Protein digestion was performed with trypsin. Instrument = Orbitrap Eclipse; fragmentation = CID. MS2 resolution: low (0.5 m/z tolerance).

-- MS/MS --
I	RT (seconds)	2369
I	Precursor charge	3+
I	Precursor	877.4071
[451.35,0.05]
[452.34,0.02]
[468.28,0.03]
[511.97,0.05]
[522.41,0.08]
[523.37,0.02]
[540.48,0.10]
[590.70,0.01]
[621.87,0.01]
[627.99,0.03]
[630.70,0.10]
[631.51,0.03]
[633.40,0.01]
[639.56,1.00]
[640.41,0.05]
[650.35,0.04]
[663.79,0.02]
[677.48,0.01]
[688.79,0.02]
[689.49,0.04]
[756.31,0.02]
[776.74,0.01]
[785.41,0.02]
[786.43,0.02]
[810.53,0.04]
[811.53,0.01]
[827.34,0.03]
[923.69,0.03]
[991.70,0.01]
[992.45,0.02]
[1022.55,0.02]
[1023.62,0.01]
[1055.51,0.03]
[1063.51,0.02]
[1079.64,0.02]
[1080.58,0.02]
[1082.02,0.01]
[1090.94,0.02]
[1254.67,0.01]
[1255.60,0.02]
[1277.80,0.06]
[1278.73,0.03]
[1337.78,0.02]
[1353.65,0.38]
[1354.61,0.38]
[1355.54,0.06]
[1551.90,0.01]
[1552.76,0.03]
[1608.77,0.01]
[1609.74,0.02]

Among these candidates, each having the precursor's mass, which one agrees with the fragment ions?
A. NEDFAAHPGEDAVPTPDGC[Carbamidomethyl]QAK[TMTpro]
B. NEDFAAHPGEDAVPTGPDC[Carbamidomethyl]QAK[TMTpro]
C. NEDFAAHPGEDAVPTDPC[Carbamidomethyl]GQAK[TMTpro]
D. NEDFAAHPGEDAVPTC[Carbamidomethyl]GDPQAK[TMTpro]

Answer: B, NEDFAAHPGEDAVPTGPDC[Carbamidomethyl]QAK[TMTpro].

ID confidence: 99%
Assignments:
451.35,y1
452.34,y1 iso1
511.97,y6(2+)
522.41,y2
523.37,y2 iso1
540.48,y7(2+)
627.99,b12(2+)
630.70,y9-H2O(2+)
639.56,y9(2+)
650.35,y3
785.41,b7
810.53,y4
811.53,y4 iso1
923.69,y15(2+)
1022.55,y6
1023.62,y6 iso1
1079.64,y7
1277.80,y9
1278.73,y9 iso1
1353.65,b13
1354.61,b13 iso1
1608.77,b16
1609.74,b16 iso1